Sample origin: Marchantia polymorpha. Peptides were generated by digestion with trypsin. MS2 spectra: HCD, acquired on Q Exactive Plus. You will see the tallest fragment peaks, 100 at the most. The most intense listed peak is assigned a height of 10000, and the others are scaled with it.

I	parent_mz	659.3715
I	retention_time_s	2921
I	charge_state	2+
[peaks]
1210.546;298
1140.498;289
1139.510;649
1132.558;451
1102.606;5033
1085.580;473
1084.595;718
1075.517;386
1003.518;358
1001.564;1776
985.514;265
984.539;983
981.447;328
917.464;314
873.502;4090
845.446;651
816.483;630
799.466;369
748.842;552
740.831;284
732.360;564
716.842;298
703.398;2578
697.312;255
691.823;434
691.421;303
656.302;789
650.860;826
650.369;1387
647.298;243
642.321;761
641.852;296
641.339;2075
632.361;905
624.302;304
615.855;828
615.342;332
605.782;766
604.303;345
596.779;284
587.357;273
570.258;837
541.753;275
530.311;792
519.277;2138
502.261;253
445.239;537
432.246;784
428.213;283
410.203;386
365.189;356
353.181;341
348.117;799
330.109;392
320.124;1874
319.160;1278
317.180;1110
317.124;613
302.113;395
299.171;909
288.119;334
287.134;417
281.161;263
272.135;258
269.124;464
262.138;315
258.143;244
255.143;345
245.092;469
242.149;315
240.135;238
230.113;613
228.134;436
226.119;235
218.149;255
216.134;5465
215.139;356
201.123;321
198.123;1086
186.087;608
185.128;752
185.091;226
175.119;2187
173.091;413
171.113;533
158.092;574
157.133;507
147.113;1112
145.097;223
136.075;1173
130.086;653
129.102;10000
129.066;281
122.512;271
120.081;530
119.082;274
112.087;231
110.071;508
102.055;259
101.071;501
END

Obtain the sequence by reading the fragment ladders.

A precursor at m/z 659.3715 with charge 2+ means a neutral mass of 1316.728 Da.

The y series is read from the C-terminus and starts from water plus a proton (19.018):
y1 147.113: +128.095 = K
y2 262.138: +115.025 = D
y3 319.160: +57.022 = G
y4 432.246: +113.086 = L/I
y5 519.277: +87.031 = S
y6 632.361: +113.084 = L/I
y7 703.398: +71.037 = A
y8 816.483: +113.085 = L/I
y9 873.502: +57.019 = G
y10 1001.564: +128.062 = Q
y11 1102.606: +101.042 = T
Step from the final y ion to the whole peptide (MH+): 215.13 = a gap (could be K + S, in either order)

b series read N-terminus first; origin at a proton (1.007):
b2 216.134: +215.127 = a gap (could be K + S, in either order)
b3 317.180: +101.046 = T
b4 445.239: +128.059 = Q
b5 502.261: +57.022 = G
b6 615.342: +113.081 = L/I
b8 799.466: +184.124 = a gap (could be A + L/I, in either order)

These singly charged ions give only part of the sequence: <215.127>TQGLALSLGDK. Each L may be isoleucine.

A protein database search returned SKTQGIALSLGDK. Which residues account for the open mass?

215.127: SK, 215.127 by calculation
The peptide's calculated mass is 1316.730 Da.

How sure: almost certain, 99%
What each peak is: y1-18 129.102, b2 216.134, y11 1102.606, y9 873.502, y7 703.398, y5 519.277, y10 1001.564, prec-18^2 650.369, y3 319.160, y1 147.113, b3 317.180, b2-18 198.123, y10-17 984.539, b3-18 299.171, y6 632.361, y12^2 615.855, prec-17^2 650.860, y4 432.246, IA internal 185.128, y11-18 1084.595, y1-17 130.086, y8 816.483, TQ internal 230.113, QG internal 186.087, QG-28 internal 158.092, b4 445.239, GI internal 171.113, IA-28 internal 157.133, imm. Q 101.071, y11-17 1085.580, TQG-18 internal 269.124, TQG internal 287.134, b8 799.466, b6 615.342, LS internal 201.123, y2 262.138, GIA internal 242.149, b4-17 428.213, b5 502.261, SLG internal 258.143, SLG-18 internal 240.135